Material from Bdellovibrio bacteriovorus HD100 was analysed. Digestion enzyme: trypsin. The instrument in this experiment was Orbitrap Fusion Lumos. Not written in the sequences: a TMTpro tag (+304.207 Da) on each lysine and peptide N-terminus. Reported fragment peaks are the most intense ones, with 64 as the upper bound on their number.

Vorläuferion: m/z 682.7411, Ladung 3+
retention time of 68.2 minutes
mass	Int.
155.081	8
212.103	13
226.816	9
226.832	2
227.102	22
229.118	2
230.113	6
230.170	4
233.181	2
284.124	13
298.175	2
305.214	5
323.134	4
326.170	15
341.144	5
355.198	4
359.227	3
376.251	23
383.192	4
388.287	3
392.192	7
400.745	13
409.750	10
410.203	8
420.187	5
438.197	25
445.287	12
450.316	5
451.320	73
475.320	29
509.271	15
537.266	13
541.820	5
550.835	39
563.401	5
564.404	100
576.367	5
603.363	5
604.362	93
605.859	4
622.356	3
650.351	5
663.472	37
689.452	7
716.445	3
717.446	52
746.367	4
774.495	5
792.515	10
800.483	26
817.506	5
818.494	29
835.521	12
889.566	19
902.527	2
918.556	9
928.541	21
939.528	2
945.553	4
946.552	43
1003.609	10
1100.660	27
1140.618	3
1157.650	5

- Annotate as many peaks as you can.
  PG internal 155.081; PGG internal 212.103; PE internal 227.102; VE internal 229.118; TQ internal 230.113; GPE internal 284.124; intact tag 305.214; PEV internal 326.170; GGPE internal 341.144; b1 376.251; GPEV internal 383.192; PGGPE internal 438.197; y5++ 445.287; y1 451.320; b2 475.320; PGGPEV internal 537.266; y8++ 550.835; y2 564.404; a3 576.367; b3 604.362; y9-H2O++ 605.859; y3 663.472; a4 689.452; b4 717.446; y4 792.515; b5-H2O 800.483; b5 818.494; y5 889.566; a6 918.556; b6-H2O 928.541; b6 946.552; y7 1003.609; y8 1100.660; b9-NH3 1140.618; b9 1157.650

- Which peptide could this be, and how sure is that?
  AVEITQPGGPEVLK
Match confidence: 99%
Not ruled out: none

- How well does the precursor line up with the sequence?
  Calculated m/z: 682.7412; error: -0.2 ppm.

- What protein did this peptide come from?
  Quinone oxidoreductase (qor, Q6MQZ6), residues 3 to 16.